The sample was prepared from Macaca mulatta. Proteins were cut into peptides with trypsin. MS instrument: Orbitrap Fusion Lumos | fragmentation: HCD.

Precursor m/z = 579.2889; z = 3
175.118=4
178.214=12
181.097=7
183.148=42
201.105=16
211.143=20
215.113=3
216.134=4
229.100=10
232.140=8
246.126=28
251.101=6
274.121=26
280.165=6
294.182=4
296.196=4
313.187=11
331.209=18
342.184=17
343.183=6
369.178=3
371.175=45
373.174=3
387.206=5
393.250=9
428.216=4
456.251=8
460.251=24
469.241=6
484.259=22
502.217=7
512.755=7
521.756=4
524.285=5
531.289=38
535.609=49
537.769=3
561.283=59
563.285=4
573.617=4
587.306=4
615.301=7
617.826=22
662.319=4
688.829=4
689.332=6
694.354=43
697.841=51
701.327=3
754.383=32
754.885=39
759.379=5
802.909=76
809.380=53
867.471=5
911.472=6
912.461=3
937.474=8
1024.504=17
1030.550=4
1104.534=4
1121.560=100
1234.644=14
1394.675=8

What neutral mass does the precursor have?
1734.845 Da. Working: subtract the proton mass 1.00728 from the m/z, then multiply by 3.

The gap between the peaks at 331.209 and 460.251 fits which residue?
The residue matching the gap of 129.042 is glutamate (E), residue mass 129.043.

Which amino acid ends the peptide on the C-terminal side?
Arginine, written R.

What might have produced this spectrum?
MPIC[Carbamidomethyl]LPSKDYAEVGR (very strong, 99%)

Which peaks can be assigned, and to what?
{"y1": 175.118, "internal-PI-CO": 183.148, "a2": 201.105, "internal-PI": 211.143, "y2-NH3": 215.113, "internal-SK": 216.134, "b2": 229.100, "y2": 232.140, "internal-IC[Carbamidomethyl]-CO": 246.126, "internal-IC[Carbamidomethyl]": 274.121, "internal-PSK": 313.187, "y3": 331.209, "b3": 342.184, "internal-PIC[Carbamidomethyl]": 371.175, "internal-IC[Carbamidomethyl]L": 387.206, "internal-PSKD": 428.216, "y4": 460.251, "y8++": 469.241, "internal-PIC[Carbamidomethyl]L": 484.259, "b4": 502.217, "y9++": 512.755, "b9++": 521.756, "y5": 531.289, "y14+++": 535.609, "y10++": 561.283, "prec-NH3+++": 573.617, "a5": 587.306, "b5": 615.301, "y11++": 617.826, "internal-PSKDYA": 662.319, "y12-H2O++": 688.829, "y12-NH3++": 689.332, "y6": 694.354, "y12++": 697.841, "y13++": 754.383, "y13++ iso1": 754.885, "y14++": 802.909, "y7": 809.380, "y8": 937.474, "y9": 1024.504, "y10-NH3": 1104.534, "y10": 1121.560, "y11": 1234.644, "y12": 1394.675}